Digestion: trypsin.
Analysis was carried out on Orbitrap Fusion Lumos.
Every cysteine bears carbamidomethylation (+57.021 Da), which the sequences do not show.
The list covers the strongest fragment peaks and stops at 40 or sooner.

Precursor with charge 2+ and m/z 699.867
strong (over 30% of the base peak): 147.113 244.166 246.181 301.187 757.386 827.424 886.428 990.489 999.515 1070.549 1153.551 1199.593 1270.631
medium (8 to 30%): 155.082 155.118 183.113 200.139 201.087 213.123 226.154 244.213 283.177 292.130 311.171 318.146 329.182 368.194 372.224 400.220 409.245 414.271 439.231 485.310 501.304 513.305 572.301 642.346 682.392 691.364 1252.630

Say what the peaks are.
y1 +K 147.113, y2 +V 246.181, y3 +Y 409.245, y7 757.386, y8 +E 886.428, y9 +I 999.515, y10 +A 1070.549, y11 +E 1199.593, y12 +A 1270.631, b2 +KA 200.139, b3 +E 329.182, b4 +A 400.220, b5 +I 513.305, b6 +E 642.346, b9 +GGA 827.424, b10 +Y 990.489, b11 +Y 1153.551, b12 +V 1252.630, b2-NH3 183.113, b3-H2O 311.171, a3 301.187, a4 372.224, a5 485.310, internal-AE 201.087, internal-GAY 292.130

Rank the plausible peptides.
KAEAIEGGAYYVK
Posterior probability: 0.99

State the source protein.
protein disulfide-isomerase (EHI_071590, C4MB38), residues 309 to 321.

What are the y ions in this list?
y1, y2, y3, y7, y8, y9, y10, y11 and y12.

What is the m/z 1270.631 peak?
m/z 1270.631 corresponds to y12, i.e. the last 12 residues (AEAIEGGAYYVK), charge 1+.

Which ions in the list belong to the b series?
b2, b3, b4, b5, b6, b9, b10, b11 and b12.